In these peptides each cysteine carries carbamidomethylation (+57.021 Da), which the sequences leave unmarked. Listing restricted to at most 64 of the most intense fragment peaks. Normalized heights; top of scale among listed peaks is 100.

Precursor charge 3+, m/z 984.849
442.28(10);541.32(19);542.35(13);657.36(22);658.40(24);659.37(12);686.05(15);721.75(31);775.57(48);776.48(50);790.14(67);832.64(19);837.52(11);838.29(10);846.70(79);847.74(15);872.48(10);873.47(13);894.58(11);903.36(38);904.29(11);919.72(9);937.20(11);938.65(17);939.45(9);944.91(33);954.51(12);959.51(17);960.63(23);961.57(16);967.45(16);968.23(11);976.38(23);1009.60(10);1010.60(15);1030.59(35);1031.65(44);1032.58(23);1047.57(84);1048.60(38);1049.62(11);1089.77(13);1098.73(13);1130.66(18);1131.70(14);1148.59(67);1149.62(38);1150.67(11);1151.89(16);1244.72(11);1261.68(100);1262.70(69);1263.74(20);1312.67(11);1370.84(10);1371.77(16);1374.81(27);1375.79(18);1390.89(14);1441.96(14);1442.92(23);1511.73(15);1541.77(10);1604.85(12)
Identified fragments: 1047.57 [y8], 1148.59 [y9 +T], 1261.68 [y10 +I], 1374.81 [y11 +I], 1511.73 [y12 +H], 1089.77 [y19++], 442.28 [b4], 541.32 [b5 +V], 775.57 [b7 +PH], 872.48 [b8 +P], 1098.73 [b10 +LI], 1370.84 [b13 +SAN], 686.05 [b13++], 1441.96 [b14 +A], 721.75 [b14++], 790.14 [b15++ +H], 846.70 [b16++ +I], 903.36 [b17++ +I], 1130.66 [y9-H2O], 1048.60 [y8 isotope], 1131.70 [y9-H2O isotope], 1149.62 [y9 isotope], 1262.70 [y10 isotope], 1375.79 [y11 isotope]
Candidates, best first:
1) RGVEVPHPLISANAHIITPYHQTMDR (strong, 90%)
Mods: none | Chemical formula: C130H206N40O37S | Calculated mass: 2951.5188 Da | Cleavages seen: 11 of 25 | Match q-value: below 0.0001 | Observed mass: 2951.525 Da

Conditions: The sample is from Cutibacterium granulosum DSM 20700. The digesting enzyme was trypsin. Which instrument and fragmentation? Orbitrap Fusion Lumos and CID. Fragments were measured at unit resolution, so match them within 0.5 m/z.